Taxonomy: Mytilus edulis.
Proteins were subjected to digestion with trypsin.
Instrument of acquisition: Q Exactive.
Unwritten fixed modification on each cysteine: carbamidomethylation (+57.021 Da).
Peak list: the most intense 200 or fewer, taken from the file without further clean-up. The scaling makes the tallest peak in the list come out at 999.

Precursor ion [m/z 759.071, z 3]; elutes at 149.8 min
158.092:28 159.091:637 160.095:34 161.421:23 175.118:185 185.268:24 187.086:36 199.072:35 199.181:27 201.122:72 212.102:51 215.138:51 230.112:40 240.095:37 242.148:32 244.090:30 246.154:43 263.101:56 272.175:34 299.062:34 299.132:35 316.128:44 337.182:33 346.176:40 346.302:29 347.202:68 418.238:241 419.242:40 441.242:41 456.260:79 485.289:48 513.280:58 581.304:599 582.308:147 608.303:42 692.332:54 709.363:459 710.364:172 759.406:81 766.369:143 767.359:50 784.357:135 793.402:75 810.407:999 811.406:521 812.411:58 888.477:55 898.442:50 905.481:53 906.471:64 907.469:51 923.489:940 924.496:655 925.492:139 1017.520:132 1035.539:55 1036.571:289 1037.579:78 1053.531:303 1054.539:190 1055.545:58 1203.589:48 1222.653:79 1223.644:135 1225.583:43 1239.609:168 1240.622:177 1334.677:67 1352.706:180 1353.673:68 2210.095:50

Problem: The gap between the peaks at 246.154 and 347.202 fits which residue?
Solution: gap=101.048; residue=threonine (T); residue mass=101.048

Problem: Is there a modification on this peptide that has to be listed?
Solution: Modifications to report: none.

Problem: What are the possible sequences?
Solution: VGIWGPNSIEWILTQYATAR (99%)

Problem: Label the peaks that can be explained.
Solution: 175.118 (y1) | 246.154 (y2) | 347.202 (y3) | 418.238 (y4) | 581.304 (y5) | 709.363 (y6) | 810.407 (y7) | 923.489 (y8) | 1036.571 (y9) | 1222.653 (y10) | 456.260 (b4) | 513.280 (b5) | 1053.531 (b10) | 1239.609 (b11) | 1352.706 (b12) | 158.092 (y1-NH3) | 692.332 (y6-NH3) | 346.176 (y6-H2O++) | 905.481 (y8-H2O) | 793.402 (b8-H2O) | 906.471 (b9-H2O) | 1334.677 (b12-H2O) | 201.122 (SI internal) | 212.102 (PN internal) | 215.138 (LT internal) | 230.112 (TQ internal) | 299.132 (PNS internal) | 316.128 (EW internal) | 159.091 (immonium W) | 160.095 (immonium W isotope) | 419.242 (y4 isotope) | 582.308 (y5 isotope) | 710.364 (y6 isotope) | 811.406 (y7 isotope) | 812.411 (y7 2nd isotope) | 907.469 (b9-H2O isotope) | 924.496 (y8 isotope) | 925.492 (y8 2nd isotope) | 1037.579 (y9 isotope) | 1054.539 (b10 isotope) | 1055.545 (b10 2nd isotope) | 1240.622 (b11 isotope)